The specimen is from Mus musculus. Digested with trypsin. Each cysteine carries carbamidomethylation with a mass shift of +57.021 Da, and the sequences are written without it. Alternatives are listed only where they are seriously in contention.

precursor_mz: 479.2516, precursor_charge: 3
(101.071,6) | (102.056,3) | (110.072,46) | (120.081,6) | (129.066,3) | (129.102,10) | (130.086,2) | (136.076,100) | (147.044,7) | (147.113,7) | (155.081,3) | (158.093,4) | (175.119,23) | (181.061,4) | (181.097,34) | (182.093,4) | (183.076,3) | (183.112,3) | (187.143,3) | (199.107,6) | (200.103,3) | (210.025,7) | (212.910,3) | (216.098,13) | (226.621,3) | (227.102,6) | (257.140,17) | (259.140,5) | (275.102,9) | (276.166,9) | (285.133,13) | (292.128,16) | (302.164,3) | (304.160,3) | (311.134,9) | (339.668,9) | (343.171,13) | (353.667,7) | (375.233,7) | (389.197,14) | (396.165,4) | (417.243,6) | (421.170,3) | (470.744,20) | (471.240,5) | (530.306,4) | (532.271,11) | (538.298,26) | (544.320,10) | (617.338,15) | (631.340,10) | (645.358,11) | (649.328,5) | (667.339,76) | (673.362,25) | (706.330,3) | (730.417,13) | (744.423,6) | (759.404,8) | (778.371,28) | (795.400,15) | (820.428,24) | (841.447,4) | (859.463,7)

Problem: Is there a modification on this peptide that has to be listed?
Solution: No, none.

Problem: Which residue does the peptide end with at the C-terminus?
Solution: The residue is arginine (R).

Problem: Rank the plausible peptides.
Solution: ADRHPELSQNLR
Estimated confidence: 0.99

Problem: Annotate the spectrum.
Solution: [(101.07, "immonium Q"), (102.06, "immonium E"), (110.07, "immonium H"), (158.09, "y1-NH3"), (175.12, "y1"), (257.14, "y4-NH3 2+"), (343.17, "b3"), (353.67, "b6 2+"), (530.31, "y4"), (617.34, "y5"), (706.33, "b6"), (730.42, "y6"), (841.45, "y7-H2O"), (859.46, "y7")]

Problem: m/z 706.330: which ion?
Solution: Peak at m/z 706.330, assigned b6: the first 6 residues (ADRHPE), charge 1+.

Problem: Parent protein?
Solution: CMRF35-like molecule 8 (Cd300a, Q6SJQ0), residues 216 to 227.

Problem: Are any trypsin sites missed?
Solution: 1, C-terminal to R3.